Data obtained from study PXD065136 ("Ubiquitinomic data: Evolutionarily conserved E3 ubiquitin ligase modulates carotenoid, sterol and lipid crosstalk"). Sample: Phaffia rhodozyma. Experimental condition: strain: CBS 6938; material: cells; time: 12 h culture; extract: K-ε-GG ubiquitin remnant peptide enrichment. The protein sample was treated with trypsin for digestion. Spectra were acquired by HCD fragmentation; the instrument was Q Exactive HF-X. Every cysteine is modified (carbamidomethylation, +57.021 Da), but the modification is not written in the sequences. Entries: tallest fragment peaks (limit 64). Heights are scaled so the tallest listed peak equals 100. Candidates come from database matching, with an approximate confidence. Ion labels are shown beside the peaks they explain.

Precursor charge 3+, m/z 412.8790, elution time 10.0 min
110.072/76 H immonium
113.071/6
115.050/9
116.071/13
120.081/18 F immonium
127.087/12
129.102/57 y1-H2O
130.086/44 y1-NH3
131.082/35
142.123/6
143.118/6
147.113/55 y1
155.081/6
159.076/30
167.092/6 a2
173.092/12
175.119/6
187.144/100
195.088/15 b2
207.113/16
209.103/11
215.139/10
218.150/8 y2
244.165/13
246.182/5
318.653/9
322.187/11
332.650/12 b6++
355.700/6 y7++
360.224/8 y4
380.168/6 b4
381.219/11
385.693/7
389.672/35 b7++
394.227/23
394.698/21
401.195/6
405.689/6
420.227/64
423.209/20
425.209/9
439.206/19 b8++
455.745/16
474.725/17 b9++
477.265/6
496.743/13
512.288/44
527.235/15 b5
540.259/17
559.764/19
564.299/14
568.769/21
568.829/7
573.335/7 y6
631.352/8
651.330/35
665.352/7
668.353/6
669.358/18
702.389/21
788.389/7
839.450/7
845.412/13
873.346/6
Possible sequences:
#1 HGQGFHNVAAAK, probability 99%
Modifications: none
Chemical formula: C54H81N19O15
Monoisotopic mass: 1235.6160 Da
Bonds covered: 9 of 11
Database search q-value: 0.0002
Organism: Phaffia rhodozyma
Neutral mass: 1235.615 Da
Order not fixed by the main ion series: H1-G2, Q3-G4
Probably co-isolated: TGSFGHSSGSSVK (3+, m/z 413.20): b2 = 159.076, y2 = 246.182, y5 = 477.265, y6 = 564.299, y7 = 651.330, y8 = 788.389, y9 = 845.412